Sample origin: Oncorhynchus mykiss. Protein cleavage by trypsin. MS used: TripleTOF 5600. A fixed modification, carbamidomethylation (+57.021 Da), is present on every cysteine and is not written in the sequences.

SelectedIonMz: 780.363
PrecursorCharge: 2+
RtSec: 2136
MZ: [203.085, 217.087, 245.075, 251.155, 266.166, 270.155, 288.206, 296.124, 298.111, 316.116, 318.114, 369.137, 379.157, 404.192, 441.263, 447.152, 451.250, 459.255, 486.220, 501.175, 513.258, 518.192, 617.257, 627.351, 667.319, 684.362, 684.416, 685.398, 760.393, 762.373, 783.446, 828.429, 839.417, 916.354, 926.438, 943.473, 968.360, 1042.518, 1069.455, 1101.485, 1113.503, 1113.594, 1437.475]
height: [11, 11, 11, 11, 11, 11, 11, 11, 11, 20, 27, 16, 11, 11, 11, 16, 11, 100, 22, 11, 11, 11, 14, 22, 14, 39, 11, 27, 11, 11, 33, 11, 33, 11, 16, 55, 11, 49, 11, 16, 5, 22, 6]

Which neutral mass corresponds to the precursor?
First m/z − 1.00728, then × 2: 1558.711 Da.

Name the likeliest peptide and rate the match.
1) MADEAVCVGPAPTNK 99%

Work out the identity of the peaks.
203.085 (b2); 245.075 (internal-DE); 316.116 (internal-ADE); 318.114 (b3); 447.152 (b4); 459.255 (y4); 513.258 (y5-NH3); 518.192 (b5); 617.257 (b6); 627.351 (y6); 684.362 (y7); 783.446 (y8); 926.438 (y9-NH3); 943.473 (y9); 1042.518 (y10); 1101.485 (b11); 1113.594 (y11)

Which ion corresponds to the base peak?
The m/z 459.255 peak is y4, meaning the last 4 residues (PTNK), charge 1+.